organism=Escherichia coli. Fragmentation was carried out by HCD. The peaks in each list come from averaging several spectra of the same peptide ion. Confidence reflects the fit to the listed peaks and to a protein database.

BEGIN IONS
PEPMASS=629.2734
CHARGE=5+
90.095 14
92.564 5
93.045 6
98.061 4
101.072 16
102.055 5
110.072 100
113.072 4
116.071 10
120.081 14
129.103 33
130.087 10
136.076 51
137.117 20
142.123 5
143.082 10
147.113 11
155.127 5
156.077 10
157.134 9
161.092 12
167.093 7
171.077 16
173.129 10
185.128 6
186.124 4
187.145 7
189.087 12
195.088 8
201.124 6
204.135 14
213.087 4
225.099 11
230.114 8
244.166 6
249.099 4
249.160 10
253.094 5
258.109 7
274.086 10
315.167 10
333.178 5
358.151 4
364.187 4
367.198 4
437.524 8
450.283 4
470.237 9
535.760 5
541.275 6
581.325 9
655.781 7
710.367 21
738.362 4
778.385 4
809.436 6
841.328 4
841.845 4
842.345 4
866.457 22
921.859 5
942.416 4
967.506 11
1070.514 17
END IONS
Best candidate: LTN[+0.9840]HSLYLYGHC[+57.0215]AEGDCREDEHAHEGK (prob. 90%)
Mods: deamidation on N3 and carbamidomethylation on C12; Formula: C131H192N40O47S2; Calculated monoisotopic mass: 3141.3305 Da; Intensity explained: 46%; Cleavages seen: 8 of 26; Protein's organism: Escherichia coli; Order not shown by the fragments: L1-H11, A13-D16, C17-H22
What each peak is: y1 at 147.113 | y2 at 204.135 | y3 at 333.178 | y3²⁺ at 167.093 | y4 at 470.237 | y5 at 541.275 | y11²⁺ at 655.781 | y11³⁺ at 437.524 | y15²⁺ at 841.845 | y16²⁺ at 921.859 | y1-H2O at 129.103 | y1-NH3 at 130.087 | y2-H2O at 186.124 | y3-H2O at 315.167 | a2 at 187.145 | AEG internal at 258.109 | YGH internal at 358.151 | SLY internal at 364.187 | E immonium at 102.055 | H immonium at 110.072 | Y immonium at 136.076 | y15²⁺ M+1 at 842.345